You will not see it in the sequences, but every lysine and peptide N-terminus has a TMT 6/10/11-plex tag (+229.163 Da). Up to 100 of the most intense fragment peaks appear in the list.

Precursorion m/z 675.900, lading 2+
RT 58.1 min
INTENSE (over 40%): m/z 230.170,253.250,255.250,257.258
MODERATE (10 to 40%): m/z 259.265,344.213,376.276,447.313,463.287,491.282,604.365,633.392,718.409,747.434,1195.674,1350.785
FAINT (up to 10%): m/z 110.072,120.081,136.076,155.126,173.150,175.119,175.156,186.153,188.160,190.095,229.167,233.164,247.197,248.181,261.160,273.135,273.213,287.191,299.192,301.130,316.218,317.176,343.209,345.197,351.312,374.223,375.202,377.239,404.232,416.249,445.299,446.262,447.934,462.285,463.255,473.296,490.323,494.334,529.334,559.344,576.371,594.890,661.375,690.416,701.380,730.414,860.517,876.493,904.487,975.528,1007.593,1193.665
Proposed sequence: NFINWAK (0.99)
Modifications: only the fixed ones
Cleavages seen: 6 of 6
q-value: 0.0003
Peak annotations: cleaved tag 230.170, b1 344.213, b2 491.282, y1 376.276, a2 463.287, b4 718.409, prec 1350.785, y2 447.313, y4 747.434, y3 633.392, b3 604.365, a1 316.218, a3 576.371, a5 876.493, imm F 120.081, b5 904.487, a4 690.416, y5 860.517, b4-NH3 701.380, y6 1007.593, b6 975.528, int(FIN) 375.202, y4++ 374.223, y4-NH3 730.414

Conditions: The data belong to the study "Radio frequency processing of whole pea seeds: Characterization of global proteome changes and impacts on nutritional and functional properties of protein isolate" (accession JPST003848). Taxonomy: Lathyrus oleraceus subsp. oleraceus. Sample details: material: seed protein isolate. Cleaved with trypsin. These spectra were measured on Q Exactive.